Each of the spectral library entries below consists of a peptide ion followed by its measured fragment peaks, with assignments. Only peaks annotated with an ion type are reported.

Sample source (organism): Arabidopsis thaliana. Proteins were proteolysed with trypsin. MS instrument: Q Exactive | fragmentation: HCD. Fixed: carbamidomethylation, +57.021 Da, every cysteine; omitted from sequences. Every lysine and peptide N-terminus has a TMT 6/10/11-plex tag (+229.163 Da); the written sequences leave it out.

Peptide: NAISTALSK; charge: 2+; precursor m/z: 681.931
230.1736=100 = whole tag
316.2213=4 = a(1)
344.2180=12 = b(1)
376.2813=38 = y(1)
387.2599=7 = a(2)
415.2546=21 = b(2)
463.3131=20 = y(2)
500.3458=5 = a(3)
528.3441=11 = b(3)
576.4033=13 = y(3)
615.3766=8 = b(4)
647.4393=7 = y(4)
672.9236=6 = precursor-H2O^2+
673.4199=13 = precursor-NH3^2+
688.4193=4 = a(5)
716.4261=8 = b(5)
748.4852=6 = y(5)
787.4645=17 = b(6)
835.5195=14 = y(6)
900.5544=8 = b(7)
948.6017=9 = y(7)
987.5668=6 = b(8)
988.5743=7 = b(8) iso1
Estimated confidence: secure

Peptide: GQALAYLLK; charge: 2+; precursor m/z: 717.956
136.0750=33 = imm Y
230.1689=100 = whole tag
259.1947=4 = a(1)
287.1896=15 = b(1)
376.2739=61 = y(1)
387.2540=11 = a(2)
415.2477=29 = b(2)
458.2906=15 = a(3)
486.2847=43 = b(3)
489.3571=30 = y(2)
571.3752=12 = a(4)
599.3680=43 = b(4)
602.4407=21 = y(3)
642.4161=6 = a(5)
670.4055=56 = b(5)
765.5051=26 = y(4)
805.4753=10 = a(6)
833.4677=50 = b(6)
836.5408=25 = y(5)
918.5594=4 = a(7)
946.5513=37 = b(7)
949.6249=13 = y(6)
1020.6682=9 = y(7)
1059.6359=16 = b(8)
Estimated confidence: secure

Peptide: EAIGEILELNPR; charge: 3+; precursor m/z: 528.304
175.1187=13 = y(1)
230.1693=50 = whole tag
255.1449=26 = y(2)-NH3
272.1700=21 = y(2)
386.2132=10 = y(3)
430.2476=24 = b(2)
499.2961=24 = y(4)
543.3331=19 = b(3)
600.3550=23 = b(4)
628.3334=48 = y(5)
701.4067=19 = a(5)
729.3933=100 = b(5)
730.4055=25 = b(5) iso1
741.4262=31 = y(6)
842.4764=21 = b(6)
Estimated confidence: secure

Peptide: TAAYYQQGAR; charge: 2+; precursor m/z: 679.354
112.0864=13 = imm R-NH3
136.0749=67 = imm Y
158.0916=33 = y(1)-NH3
175.1180=63 = y(1)
229.1284=9 = y(2)-NH3
230.1688=97 = whole tag
257.1234=10 = internal QQ
286.1488=13 = y(3)-NH3
292.1277=14 = internal YQ
303.1763=12 = y(3)
303.2215=23 = a(1)
331.2160=34 = b(1)
374.2588=10 = a(2)
402.2530=32 = b(2)
414.2077=11 = y(4)-NH3
431.2344=9 = y(4)
445.2963=9 = a(3)
473.2892=58 = b(3)
542.2594=9 = y(5)-NH3
559.2922=8 = y(5)
608.3569=17 = a(4)
636.3522=100 = b(4)
670.3532=17 = precursor-H2O^2+
705.3268=6 = y(6)-NH3
722.3542=19 = y(6)
771.4230=11 = a(5)
799.4140=50 = b(5)
885.4149=25 = y(7)
899.4761=9 = a(6)
927.4729=31 = b(6)
956.4526=32 = y(8)
1027.4910=57 = y(9)
1055.5277=9 = b(7)
1112.5469=9 = b(8)
Estimated confidence: secure

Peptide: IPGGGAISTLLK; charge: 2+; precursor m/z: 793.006
155.0804=2 = internal PG
212.1023=3 = internal PGG
230.1690=100 = whole tag
243.1078=3 = internal GGGA
269.1235=3 = internal PGGG
315.2580=53 = a(1)
340.1590=12 = internal PGGGA
343.2525=59 = b(1)
376.2734=29 = y(1)
453.2404=7 = internal PGGGAI
489.3574=16 = y(2)
602.4437=8 = y(3)
621.8768=6 = y(11)^2+
682.4006=6 = b(6)
703.4895=10 = y(4)
790.5228=22 = y(5)
795.4893=4 = b(7)
882.5272=3 = b(8)
903.6066=7 = y(6)
974.6345=2 = y(7)
983.5773=4 = b(9)
1031.6671=2 = y(8)
1088.6715=6 = y(9)
1096.6417=3 = b(10)
1097.6624=2 = b(10) iso1
1145.6957=5 = y(10)
1209.7356=3 = b(11)
1224.7639=3 = y(11)-H2O
1242.7581=55 = y(11)
Estimated confidence: secure